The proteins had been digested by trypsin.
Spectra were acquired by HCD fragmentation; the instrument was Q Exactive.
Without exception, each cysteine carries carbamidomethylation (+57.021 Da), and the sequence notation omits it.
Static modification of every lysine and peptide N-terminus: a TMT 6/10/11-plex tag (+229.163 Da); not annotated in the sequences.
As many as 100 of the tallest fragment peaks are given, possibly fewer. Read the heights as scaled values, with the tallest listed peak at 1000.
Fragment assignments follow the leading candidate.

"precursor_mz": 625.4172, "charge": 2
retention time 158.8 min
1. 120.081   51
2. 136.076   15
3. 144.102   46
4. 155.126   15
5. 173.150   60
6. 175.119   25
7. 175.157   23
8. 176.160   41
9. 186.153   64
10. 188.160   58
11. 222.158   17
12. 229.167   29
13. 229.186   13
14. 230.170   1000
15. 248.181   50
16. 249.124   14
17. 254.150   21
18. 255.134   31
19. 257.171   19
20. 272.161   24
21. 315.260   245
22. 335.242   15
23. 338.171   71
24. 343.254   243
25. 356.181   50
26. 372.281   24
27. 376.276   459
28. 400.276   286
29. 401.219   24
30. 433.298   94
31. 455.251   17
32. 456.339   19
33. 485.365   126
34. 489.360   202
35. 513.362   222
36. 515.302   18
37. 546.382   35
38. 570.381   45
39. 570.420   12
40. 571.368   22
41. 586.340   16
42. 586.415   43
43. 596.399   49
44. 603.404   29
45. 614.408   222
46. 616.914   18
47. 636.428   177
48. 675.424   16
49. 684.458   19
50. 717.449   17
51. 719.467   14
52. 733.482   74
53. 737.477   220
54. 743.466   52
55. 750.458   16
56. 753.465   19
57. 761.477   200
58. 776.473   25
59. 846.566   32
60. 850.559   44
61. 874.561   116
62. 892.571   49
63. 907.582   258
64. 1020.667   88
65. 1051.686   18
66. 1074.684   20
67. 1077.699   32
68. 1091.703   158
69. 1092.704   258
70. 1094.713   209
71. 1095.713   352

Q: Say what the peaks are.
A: y1+ +K 376.276, y2+ +L 489.360, y3+ +F 636.428, y4+ +T 737.477, y5+ +L 850.559, y6+ +G 907.582, b1+ +L 343.254, b2+ +G 400.276, b3+ +L 513.362, b4+ +T 614.408, b5+ +F 761.477, b6+ +L 874.561, y4-H2O+ 719.467, b4-H2O+ 596.399, b5-H2O+ 743.466, a1+ 315.260, a2+ 372.281, a3+ 485.365, a4+ 586.415, a5+ 733.482, a6+ 846.566, int TF 249.124, int GLT-H2O 254.150, int GLT 272.161, immonium F 120.081, intact tag 230.170

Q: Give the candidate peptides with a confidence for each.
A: LGLTFLK
How sure: strong, 95%
Other possibilities: IGITFLK (very weak, 5%)
These differ only by I and L, which have the same mass.

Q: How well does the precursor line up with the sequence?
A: Since the calculated m/z is 625.4178, the error works out to -1.0 ppm.

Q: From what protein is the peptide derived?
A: Tubulin-specific chaperone D (TBCD, Q9BTW9), residues 304 to 310; it is shared, with other genes numbering 1.